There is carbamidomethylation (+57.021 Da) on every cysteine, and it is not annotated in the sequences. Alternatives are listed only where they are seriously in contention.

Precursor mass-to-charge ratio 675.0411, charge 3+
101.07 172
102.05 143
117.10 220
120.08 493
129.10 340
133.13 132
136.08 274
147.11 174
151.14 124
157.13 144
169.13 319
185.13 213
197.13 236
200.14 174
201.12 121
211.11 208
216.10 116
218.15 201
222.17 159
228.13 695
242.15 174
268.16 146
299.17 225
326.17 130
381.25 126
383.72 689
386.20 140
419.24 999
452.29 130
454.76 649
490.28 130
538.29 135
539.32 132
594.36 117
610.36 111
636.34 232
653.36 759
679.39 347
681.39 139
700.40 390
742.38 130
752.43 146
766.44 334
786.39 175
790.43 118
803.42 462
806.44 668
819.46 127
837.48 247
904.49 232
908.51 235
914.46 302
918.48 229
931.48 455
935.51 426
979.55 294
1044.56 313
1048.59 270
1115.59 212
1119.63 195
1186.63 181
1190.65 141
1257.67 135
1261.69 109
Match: VQASPGLLAAALQQSQELAK
Est. probability: 99%
Modifications: none
Chemical formula: C88H151N25O29
Theoretical neutral mass: 2022.1110 Da
Error: -4.7 ppm
Intensity explained: 43%
Protein: Tetratricopeptide repeat protein 31 (TTC31, Q49AM3)
Organism: Homo sapiens
Precursor neutral mass: 2022.101 Da
Order not shown by the fragments: V1-Q2, P5-L7, Q14-L18
Fragment annotation: b7 653.36 | b2 228.13 | y7 803.42 | y8 931.48 | y1-H2O 129.10 | b8 766.44 | y9 1044.56 | y8-NH3 914.46 | b11 979.55 | b9 837.48 | b10 908.51 | b3 299.17 | y10 1115.59 | b2-NH3 211.11 | y2 218.15 | y11 1186.63 | y7-NH3 786.39 | a2 200.14 | y1 147.11 | immonium Q 101.07 | PGL internal 268.16 | immonium E 102.05 | b4 386.20 | y12 1257.67 | PGLLA internal 452.29 | y16^2 819.46 | y2-NH3 201.12

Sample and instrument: Sample origin: Homo sapiens. The sample: extract: whole proteome; method: triplex SILAC (light/medium/heavy), basic reversed-phase fractionation, Q Exactive; silac mix: light lenalidomide 1 uM, medium lenalidomide 10 uM, heavy DMSO; fraction: 21. Proteolytic enzyme: trypsin. Fragmentation was done with HCD.